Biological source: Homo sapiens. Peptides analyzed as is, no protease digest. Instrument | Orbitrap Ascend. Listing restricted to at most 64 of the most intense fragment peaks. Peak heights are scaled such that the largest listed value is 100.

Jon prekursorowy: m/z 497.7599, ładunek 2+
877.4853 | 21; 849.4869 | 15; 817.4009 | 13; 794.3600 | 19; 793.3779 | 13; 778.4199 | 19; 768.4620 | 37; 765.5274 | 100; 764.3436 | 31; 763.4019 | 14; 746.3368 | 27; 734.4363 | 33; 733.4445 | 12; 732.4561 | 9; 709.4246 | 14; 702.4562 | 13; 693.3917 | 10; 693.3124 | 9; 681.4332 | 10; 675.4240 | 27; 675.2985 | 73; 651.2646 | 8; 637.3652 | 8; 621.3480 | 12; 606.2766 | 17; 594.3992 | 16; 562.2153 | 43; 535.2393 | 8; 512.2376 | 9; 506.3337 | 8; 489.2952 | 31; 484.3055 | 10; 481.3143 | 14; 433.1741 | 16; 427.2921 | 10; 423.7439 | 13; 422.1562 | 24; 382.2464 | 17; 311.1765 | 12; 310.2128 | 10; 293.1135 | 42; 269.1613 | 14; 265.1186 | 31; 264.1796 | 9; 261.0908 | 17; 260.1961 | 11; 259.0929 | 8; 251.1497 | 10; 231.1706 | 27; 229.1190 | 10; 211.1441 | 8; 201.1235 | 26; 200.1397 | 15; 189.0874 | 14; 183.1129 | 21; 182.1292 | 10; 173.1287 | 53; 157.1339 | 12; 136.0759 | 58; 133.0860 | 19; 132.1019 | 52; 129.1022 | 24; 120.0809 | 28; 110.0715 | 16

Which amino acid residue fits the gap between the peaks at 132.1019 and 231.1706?
The separation is 99.0687, consistent with valine (V) at residue mass 99.0684.

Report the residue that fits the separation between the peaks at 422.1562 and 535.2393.
A residue mass of 113.0841, that of leucine or isoleucine (L/I), matches the observed gap of 113.0831.

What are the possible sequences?
YEELASAVL
Confidence: almost certain
Lower-ranked matches: n/a

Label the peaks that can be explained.
132.1019 y1, 136.0759 Y immonium, 231.1706 y2, 265.1186 a2, 293.1135 b2, 422.1562 b3, 535.2393 b4, 606.2766 b5, 675.2985 b6-H2O, 693.3124 b6, 746.3368 b7-H2O, 764.3436 b7